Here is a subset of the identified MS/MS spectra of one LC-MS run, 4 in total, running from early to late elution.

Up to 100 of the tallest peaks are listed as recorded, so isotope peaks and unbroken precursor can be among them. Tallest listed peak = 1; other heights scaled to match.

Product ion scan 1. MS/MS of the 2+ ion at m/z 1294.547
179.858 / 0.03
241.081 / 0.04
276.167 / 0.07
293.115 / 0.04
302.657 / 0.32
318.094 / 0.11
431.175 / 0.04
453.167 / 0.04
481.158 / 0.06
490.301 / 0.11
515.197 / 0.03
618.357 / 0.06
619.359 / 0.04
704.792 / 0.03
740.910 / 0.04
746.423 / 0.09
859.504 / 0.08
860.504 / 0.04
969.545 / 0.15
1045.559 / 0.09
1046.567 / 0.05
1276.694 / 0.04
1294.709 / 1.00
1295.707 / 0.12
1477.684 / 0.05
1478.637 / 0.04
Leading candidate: ISDDYEEEEDSDDGELQQTITR as its M+1 isotope [fairly confident]
Chemical formula: C104H159N27O50; Monoisotopic mass: 2586.0729 Da; Precursor neutral mass: 2587.079 Da (M+1 peak)
Peak assignments:
| m/z | ion |
|---|---|
| 276.167 | y2 |
| 490.301 | y4 |
| 618.357 | y5 |
| 746.423 | y6 |
| 859.504 | y7 |
| 1045.559 | y9 |
| 1477.684 | y13 |
| 431.175 | b4 |
| 318.094 | internal-SDD |
| 481.158 | internal-SDDY |
| 619.359 | y5 isotope |
| 860.504 | y7 isotope |
| 1046.567 | y9 isotope |

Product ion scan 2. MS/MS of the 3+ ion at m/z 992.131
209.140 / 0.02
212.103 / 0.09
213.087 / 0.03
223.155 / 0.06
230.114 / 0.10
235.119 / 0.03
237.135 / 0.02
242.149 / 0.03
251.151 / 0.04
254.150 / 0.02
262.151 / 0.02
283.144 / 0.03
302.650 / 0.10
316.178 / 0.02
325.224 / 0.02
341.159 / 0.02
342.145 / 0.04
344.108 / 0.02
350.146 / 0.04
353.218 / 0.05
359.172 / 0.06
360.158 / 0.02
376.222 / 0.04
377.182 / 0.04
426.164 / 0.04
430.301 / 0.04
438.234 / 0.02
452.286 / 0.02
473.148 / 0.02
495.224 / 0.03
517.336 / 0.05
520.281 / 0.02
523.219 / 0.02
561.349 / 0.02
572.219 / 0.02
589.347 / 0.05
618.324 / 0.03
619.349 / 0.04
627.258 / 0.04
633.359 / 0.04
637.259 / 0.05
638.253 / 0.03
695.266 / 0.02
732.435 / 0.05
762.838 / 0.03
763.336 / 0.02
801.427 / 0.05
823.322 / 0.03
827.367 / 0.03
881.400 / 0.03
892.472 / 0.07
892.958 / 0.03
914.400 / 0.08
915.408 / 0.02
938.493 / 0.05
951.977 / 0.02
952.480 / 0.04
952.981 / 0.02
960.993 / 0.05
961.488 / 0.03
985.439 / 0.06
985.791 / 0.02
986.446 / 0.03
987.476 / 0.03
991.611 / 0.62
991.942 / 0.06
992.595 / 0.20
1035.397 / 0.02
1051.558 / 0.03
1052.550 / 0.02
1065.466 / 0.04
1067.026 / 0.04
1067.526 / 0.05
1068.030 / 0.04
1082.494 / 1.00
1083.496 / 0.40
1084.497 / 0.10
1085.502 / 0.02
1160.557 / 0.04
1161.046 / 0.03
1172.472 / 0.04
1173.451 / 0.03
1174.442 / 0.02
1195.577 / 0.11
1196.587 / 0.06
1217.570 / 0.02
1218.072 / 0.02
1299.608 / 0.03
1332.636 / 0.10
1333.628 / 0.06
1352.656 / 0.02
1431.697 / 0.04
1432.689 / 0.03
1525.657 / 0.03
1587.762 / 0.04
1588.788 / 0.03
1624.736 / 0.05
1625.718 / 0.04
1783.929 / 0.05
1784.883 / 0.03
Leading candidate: QTFYDGEPDHPVGVVHLPASTVYC(cam)ER as its M+1 isotope [confident]
Chemical formula: C132H193N35O42S; Monoisotopic mass: 2972.3763 Da; Precursor neutral mass: 2973.371 Da (M+1 peak)
Peak assignments:
| m/z | ion |
|---|---|
| 627.258 | y4 |
| 827.367 | y6 |
| 914.400 | y7 |
| 985.439 | y8 |
| 1082.494 | y9 |
| 1195.577 | y10 |
| 1332.636 | y11 |
| 1431.697 | y12 |
| 1587.762 | y14 |
| 1783.929 | y16 |
| 892.472 | y16 2+ |
| 960.993 | y17 2+ |
| 1067.026 | y19 2+ |
| 1217.570 | y22 2+ |
| 230.114 | b2 |
| 377.182 | b3 |
| 1065.466 | y9-NH3 |
| 951.977 | y17-H2O 2+ |
| 952.480 | y17-NH3 2+ |
| 212.103 | b2-H2O |
| 213.087 | b2-NH3 |
| 359.172 | b3-H2O |
| 360.158 | b3-NH3 |
| 523.219 | b4-NH3 |
| 637.259 | b5-H2O |
| 638.253 | b5-NH3 |
| 695.266 | b6-NH3 |
| 823.322 | b7-H2O |
| 1035.397 | b9-H2O |
| 1172.472 | b10-H2O |
| 1173.451 | b10-NH3 |
| 1525.657 | b14-NH3 |
| 762.838 | b14-H2O 2+ |
| 1624.736 | b15-NH3 |
| 881.400 | b16-NH3 2+ |
| 985.791 | p-H2O 3+ |
| 209.140 | internal-VH-CO |
| 223.155 | internal-HL-CO |
| 235.119 | internal-HP |
| 237.135 | internal-VH |
| 251.151 | internal-HL |
| 254.150 | internal-PVG |
| 350.146 | internal-PDH |
| 353.218 | internal-PVGV |
| 426.164 | internal-FYD |
| 452.286 | internal-PVGVV |
| 589.347 | internal-PVGVVH |
| 763.336 | b14-H2O 2+ isotope |
| 915.408 | y7 isotope |
| 952.981 | y17-NH3 2+ isotope |
| 961.488 | y17 2+ isotope |
| 986.446 | y8 isotope |
| 1067.526 | y19 2+ isotope |
| 1068.030 | y19 2+ 2nd isotope |
| 1083.496 | y9 isotope |
| 1084.497 | y9 2nd isotope |
| 1085.502 | y9 3rd isotope |
| 1196.587 | y10 isotope |
| 1218.072 | y22 2+ isotope |
| 1333.628 | y11 isotope |
| 1432.689 | y12 isotope |

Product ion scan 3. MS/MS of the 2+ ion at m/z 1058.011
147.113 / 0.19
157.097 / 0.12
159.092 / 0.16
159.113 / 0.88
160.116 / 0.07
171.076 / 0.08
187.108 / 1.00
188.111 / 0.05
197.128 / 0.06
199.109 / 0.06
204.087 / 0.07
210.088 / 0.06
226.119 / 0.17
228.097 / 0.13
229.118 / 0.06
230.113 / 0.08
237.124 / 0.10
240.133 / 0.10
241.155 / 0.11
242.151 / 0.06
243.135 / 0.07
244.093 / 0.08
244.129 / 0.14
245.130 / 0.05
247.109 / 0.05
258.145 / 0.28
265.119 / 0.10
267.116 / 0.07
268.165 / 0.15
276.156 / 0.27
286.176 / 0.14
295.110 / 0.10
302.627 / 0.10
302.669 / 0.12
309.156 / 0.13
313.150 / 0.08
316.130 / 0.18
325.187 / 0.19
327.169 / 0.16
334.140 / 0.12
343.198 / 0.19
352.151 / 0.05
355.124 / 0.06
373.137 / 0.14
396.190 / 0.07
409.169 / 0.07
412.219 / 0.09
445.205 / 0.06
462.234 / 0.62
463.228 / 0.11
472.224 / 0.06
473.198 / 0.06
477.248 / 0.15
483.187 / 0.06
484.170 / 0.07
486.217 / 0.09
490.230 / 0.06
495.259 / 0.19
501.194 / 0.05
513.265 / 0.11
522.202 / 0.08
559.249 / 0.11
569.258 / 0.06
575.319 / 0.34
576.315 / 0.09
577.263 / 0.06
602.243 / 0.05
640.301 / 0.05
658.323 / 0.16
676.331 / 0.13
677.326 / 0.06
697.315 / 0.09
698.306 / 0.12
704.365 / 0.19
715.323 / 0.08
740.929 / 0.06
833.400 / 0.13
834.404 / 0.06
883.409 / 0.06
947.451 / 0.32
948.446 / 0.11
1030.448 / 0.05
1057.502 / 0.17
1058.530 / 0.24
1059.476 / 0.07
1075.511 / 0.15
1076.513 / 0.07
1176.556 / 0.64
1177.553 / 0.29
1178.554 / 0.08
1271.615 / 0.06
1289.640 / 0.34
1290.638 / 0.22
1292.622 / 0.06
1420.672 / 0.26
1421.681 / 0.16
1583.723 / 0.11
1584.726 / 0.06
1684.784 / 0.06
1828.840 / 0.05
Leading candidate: SVVGSTYMLTQNEELWEK as its M+1 isotope [confident]
Chemical formula: C93H144N22O32S; Monoisotopic mass: 2113.0038 Da; Precursor neutral mass: 2114.007 Da (M+1 peak)
Peak assignments:
| m/z | ion |
|---|---|
| 147.113 | y1 |
| 276.156 | y2 |
| 462.234 | y3 |
| 575.319 | y4 |
| 704.365 | y5 |
| 833.400 | y6 |
| 947.451 | y7 |
| 1075.511 | y8 |
| 1176.556 | y9 |
| 1289.640 | y10 |
| 1420.672 | y11 |
| 1684.784 | y13 |
| 1828.840 | y15 |
| 187.108 | b2 |
| 286.176 | b3 |
| 343.198 | b4 |
| 258.145 | y2-H2O |
| 445.205 | y3-NH3 |
| 1271.615 | y10-H2O |
| 268.165 | b3-H2O |
| 325.187 | b4-H2O |
| 412.219 | b5-H2O |
| 513.265 | b6-H2O |
| 676.331 | b7-H2O |
| 159.113 | a2 |
| 157.097 | internal-VG |
| 226.119 | internal-VGS-H2O |
| 230.113 | internal-TQ |
| 237.124 | internal-TY-CO |
| 243.135 | internal-EL |
| 244.093 | internal-NE |
| 244.129 | internal-VGS |
| 245.130 | internal-ML |
| 247.109 | internal-TY-H2O |
| 265.119 | internal-TY |
| 267.116 | internal-YM-CO |
| 295.110 | internal-YM |
| 316.130 | internal-WE |
| 334.140 | internal-STY-H2O |
| 352.151 | internal-STY |
| 355.124 | internal-NEE-H2O |
| 373.137 | internal-NEE |
| 409.169 | internal-GSTY |
| 473.198 | internal-TQNE |
| 486.217 | internal-NEEL |
| 501.194 | internal-QNEE |
| 159.092 | immonium W |
| 160.116 | a2 isotope |
| 188.111 | b2 isotope |
| 834.404 | y6 isotope |
| 948.446 | y7 isotope |
| 1076.513 | y8 isotope |
| 1177.553 | y9 isotope |
| 1178.554 | y9 2nd isotope |
| 1290.638 | y10 isotope |
| 1421.681 | y11 isotope |

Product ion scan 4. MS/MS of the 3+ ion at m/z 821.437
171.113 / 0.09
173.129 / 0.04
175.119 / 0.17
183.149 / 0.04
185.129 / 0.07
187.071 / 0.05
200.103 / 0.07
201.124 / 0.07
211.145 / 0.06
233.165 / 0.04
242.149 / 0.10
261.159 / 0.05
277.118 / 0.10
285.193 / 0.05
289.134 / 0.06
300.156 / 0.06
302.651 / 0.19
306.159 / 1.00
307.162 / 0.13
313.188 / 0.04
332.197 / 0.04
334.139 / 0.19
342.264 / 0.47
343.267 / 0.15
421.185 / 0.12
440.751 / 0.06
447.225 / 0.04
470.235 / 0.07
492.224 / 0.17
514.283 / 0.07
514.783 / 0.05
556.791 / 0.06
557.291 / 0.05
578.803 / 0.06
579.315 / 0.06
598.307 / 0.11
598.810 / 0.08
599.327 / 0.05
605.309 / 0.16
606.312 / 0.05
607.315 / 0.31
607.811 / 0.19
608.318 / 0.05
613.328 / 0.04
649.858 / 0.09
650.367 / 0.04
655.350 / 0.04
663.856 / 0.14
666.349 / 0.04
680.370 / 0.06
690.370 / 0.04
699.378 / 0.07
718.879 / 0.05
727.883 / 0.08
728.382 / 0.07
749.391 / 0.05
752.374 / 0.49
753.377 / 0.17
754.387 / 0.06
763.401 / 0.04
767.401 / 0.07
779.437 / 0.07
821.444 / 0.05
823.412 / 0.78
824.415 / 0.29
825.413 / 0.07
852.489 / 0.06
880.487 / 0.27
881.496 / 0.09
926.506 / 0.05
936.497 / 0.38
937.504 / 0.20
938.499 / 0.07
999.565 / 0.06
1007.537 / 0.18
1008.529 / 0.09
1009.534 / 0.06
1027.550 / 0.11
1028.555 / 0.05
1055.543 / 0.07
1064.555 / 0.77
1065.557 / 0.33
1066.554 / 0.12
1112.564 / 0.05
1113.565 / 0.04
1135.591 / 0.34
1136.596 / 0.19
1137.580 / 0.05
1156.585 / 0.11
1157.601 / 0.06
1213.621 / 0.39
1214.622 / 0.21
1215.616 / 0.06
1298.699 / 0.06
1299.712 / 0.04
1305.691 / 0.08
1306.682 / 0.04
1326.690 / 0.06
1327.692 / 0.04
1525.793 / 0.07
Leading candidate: TPDRPLSLFEGLAGAIAFLADMR as its M+1 isotope [confident]
Chemical formula: C111H177N29O32S; Monoisotopic mass: 2460.2835 Da; Precursor neutral mass: 2461.289 Da (M+1 peak)
Peak assignments:
| m/z | ion |
|---|---|
| 175.119 | y1 |
| 306.159 | y2 |
| 421.185 | y3 |
| 492.224 | y4 |
| 605.309 | y5 |
| 752.374 | y6 |
| 823.412 | y7 |
| 936.497 | y8 |
| 1007.537 | y9 |
| 1064.555 | y10 |
| 1135.591 | y11 |
| 1305.691 | y13 |
| 470.235 | b4 |
| 680.370 | b6 |
| 767.401 | b7 |
| 880.487 | b8 |
| 440.751 | b8 2+ |
| 1027.550 | b9 |
| 514.283 | b9 2+ |
| 1156.585 | b10 |
| 578.803 | b10 2+ |
| 1213.621 | b11 |
| 607.315 | b11 2+ |
| 1326.690 | b12 |
| 663.856 | b12 2+ |
| 699.378 | b13 2+ |
| 727.883 | b14 2+ |
| 1525.793 | b15 |
| 763.401 | b15 2+ |
| 289.134 | y2-NH3 |
| 749.391 | b7-H2O |
| 598.307 | b11-H2O 2+ |
| 655.350 | b12-NH3 2+ |
| 690.370 | b13-H2O 2+ |
| 718.879 | b14-H2O 2+ |
| 171.113 | a2 |
| 852.489 | a8 |
| 999.565 | a9 |
| 173.129 | internal-LS-CO |
| 183.149 | internal-PL-CO |
| 185.129 | internal-LA |
| 187.071 | internal-EG |
| 200.103 | internal-AGA |
| 201.124 | internal-LS |
| 211.145 | internal-PL |
| 233.165 | internal-LF-CO |
| 242.149 | internal-GLA |
| 261.159 | internal-LF |
| 277.118 | internal-FE |
| 300.156 | internal-EGL |
| 313.188 | internal-LAGA |
| 332.197 | internal-IAF |
| 334.139 | internal-FEG |
| 447.225 | internal-LFEG |
| 307.162 | y2 isotope |
| 514.783 | b9 2+ isotope |
| 598.810 | b11-H2O 2+ isotope |
| 606.312 | y5 isotope |
| 607.811 | b11 2+ isotope |
| 608.318 | b11 2+ 2nd isotope |
| 728.382 | b14 2+ isotope |
| 753.377 | y6 isotope |
| 824.415 | y7 isotope |
| 825.413 | y7 2nd isotope |
| 881.496 | b8 isotope |
| 937.504 | y8 isotope |
| 1028.555 | b9 isotope |
| 1065.557 | y10 isotope |
| 1066.554 | y10 2nd isotope |
| 1136.596 | y11 isotope |
| 1214.622 | b11 isotope |
| 1215.616 | b11 2nd isotope |
| 1327.692 | b12 isotope |

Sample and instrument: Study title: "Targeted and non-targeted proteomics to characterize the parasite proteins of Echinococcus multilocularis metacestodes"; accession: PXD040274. The biological source of the sample is Echinococcus multilocularis. Experimental condition: material: metacestode vesicle tissue; method: nanoLC C18, Q Exactive, data-dependent label-free. Digest: trypsin. Acquired with HCD fragmentation.